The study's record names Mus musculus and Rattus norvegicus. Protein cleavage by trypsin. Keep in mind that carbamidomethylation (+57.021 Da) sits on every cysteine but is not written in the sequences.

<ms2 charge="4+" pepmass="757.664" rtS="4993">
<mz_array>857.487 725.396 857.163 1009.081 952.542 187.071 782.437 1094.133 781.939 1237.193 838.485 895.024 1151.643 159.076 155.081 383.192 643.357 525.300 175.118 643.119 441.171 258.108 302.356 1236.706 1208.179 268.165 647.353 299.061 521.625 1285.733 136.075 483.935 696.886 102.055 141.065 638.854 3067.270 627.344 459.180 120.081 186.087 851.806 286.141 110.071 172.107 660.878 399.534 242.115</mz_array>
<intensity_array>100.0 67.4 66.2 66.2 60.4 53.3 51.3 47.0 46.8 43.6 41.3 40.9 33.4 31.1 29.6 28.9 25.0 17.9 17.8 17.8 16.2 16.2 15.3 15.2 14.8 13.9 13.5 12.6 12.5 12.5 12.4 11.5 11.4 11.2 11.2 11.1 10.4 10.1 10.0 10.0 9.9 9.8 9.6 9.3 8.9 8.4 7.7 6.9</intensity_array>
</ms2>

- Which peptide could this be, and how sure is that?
  GEAGGSPGLDGLLDLLLGVHQELSSAPLRR (99%)

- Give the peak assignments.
  102.055 -> E immonium, 110.071 -> H immonium, 155.081 -> int. PG, 159.076 -> a2, 175.118 -> y1, 186.087 -> int. AGG, 187.071 -> b2, 242.115 -> int. GSP, 258.108 -> b3, 268.165 -> int. PGL, 286.141 -> int. GLD, 383.192 -> int. PGLD, 441.171 -> b6-H2O, 459.180 -> b6, 483.935 -> y13+++, 521.625 -> y14+++, 647.353 -> y11++, 696.886 -> y12++, 725.396 -> y13++, 781.939 -> y14++, 782.437 -> y14++ M+1, 838.485 -> y15++, 895.024 -> y16++, 952.542 -> y17++, 1009.081 -> y18++, 1094.133 -> y20++, 1151.643 -> y21++, 1208.179 -> y22++, 1236.706 -> y23++, 1237.193 -> y23++ M+1

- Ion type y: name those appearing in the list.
  y1, y11, y12, y13, y14, y15, y16, y17, y18, y20, y21, y22 and y23.

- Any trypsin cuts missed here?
  1, namely after R29.

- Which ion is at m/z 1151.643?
  The peak at m/z 1151.643 is the ion y21++, which here means the last 21 residues (DGLLDLLLGVHQELSSAPLRR), charge 2+.

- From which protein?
  Serine/threonine-protein kinase MRCK gamma (Cdc42bpg, Q80UW5, Mus musculus), residues 14 to 43; the same sequence is also encoded elsewhere (other genes: 1).